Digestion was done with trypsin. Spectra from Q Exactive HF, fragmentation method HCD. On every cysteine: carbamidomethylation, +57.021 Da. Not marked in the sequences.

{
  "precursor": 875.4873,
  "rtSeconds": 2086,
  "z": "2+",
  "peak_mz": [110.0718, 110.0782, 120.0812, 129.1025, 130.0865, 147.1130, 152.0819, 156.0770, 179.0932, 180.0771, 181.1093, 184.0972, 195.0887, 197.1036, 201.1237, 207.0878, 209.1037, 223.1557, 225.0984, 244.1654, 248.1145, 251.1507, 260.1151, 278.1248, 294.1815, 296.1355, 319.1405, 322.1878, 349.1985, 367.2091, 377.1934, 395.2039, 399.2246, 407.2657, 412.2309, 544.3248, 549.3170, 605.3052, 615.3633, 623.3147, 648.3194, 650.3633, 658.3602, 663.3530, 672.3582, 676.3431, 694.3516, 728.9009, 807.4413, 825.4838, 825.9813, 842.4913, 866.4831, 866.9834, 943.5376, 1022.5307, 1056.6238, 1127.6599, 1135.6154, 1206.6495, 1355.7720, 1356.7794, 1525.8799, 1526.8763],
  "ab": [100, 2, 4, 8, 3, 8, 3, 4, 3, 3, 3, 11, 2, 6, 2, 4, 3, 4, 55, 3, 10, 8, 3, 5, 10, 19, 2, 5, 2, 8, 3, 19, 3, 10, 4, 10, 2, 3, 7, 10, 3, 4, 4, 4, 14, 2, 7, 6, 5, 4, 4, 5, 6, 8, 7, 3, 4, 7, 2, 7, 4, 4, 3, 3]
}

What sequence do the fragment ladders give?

Charge 2+ and m/z 875.4873 put the neutral mass of the precursor at 1748.960 Da.

Here is the y series, read from the C-terminus and starting from water plus a proton (19.018):
y1 147.1130: +128.0952 = K
y2 294.1815: +147.0685 = F
y3 407.2657: +113.0842 = L/I
y4 544.3248: +137.0591 = H
y5 615.3633: +71.0385 = A
y(n) 842.4913: +227.1280 = a gap that may be A + R, or L/I + N, or Q + V (this step gives no order)
y(n) 943.5376: +101.0463 = T
y(n) 1056.6238: +113.0862 = L/I
y(n) 1127.6599: +71.0361 = A
y(n) 1355.7720: +228.1121 = a gap that may be D + L/I, or E + V, or M + P (this step gives no order)
y(n) 1525.8799: +170.1079 = a gap that may be A + V, or G + L/I (this step gives no order)
The whole peptide (MH+) lies 224.09 above the last y ion, matching a gap that may be H + S (this step gives no order)

b series | from N-terminus | start H+ (1.007):
b2 225.0984: +224.0911 = a gap that may be H + S (this step gives no order)
b3 296.1355: +71.0371 = A
b4 395.2039: +99.0684 = V
b(n) 623.3147: +228.1108 = a gap that may be D + L/I, or E + V, or M + P (this step gives no order)
b(n) 694.3516: +71.0369 = A
b(n) 807.4413: +113.0897 = L/I
b(n) 1022.5307: +215.0894 = a gap that may be N + T, or Q + S (this step gives no order)
b(n) 1135.6154: +113.0847 = L/I
b(n) 1206.6495: +71.0341 = A

Between the cleavages of b 1022.5307 and y 842.4913, by the precursor mass: 114.05 = a gap consistent with N, or G + G

From these steps alone: <gap 224.0911>AV<gap 228.1108>ALT<gap 114.05>LAHLFK. L stands for leucine or isoleucine, which have the same mass.

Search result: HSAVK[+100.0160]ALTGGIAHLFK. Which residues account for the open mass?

224.0911 = HS (calculated 224.091)
228.1108 = K[+100.0160] (calculated 228.111)
114.05 = GG (calculated 114.043)
Calculated mass 1748.957 Da; observed 1748.960 Da.

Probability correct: 99%
Peak labels: 147.1130 (y1), 294.1815 (y2), 407.2657 (y3), 544.3248 (y4), 615.3633 (y5), 842.4913 (y8), 943.5376 (y9), 1056.6238 (y10), 1127.6599 (y11), 1355.7720 (y12), 1525.8799 (y14), 225.0984 (b2), 296.1355 (b3), 395.2039 (b4), 623.3147 (b5), 694.3516 (b6), 807.4413 (b7), 1022.5307 (b10), 1135.6154 (b11), 1206.6495 (b12), 672.3582 (b13^2+), 728.9009 (b14^2+), 129.1025 (y1-18), 130.0865 (y1-17), 207.0878 (b2-18), 278.1248 (b3-18), 377.1934 (b4-18), 605.3052 (b5-18), 676.3431 (b6-18), 663.3530 (b13-18^2+), 197.1036 (a2), 367.2091 (a4), 866.4831 (precursor-18^2+), 181.1093 (int. AH-28), 209.1037 (int. AH), 223.1557 (int. HL-28), 251.1507 (int. HL), 322.1878 (int. IAH), 399.2246 (int. AVK[+100.0160]), 110.0718 (Imm-H), 120.0812 (Imm-F), 866.9834 (precursor-18^2+ 13C), 1356.7794 (y12 13C), 1526.8763 (y14 13C)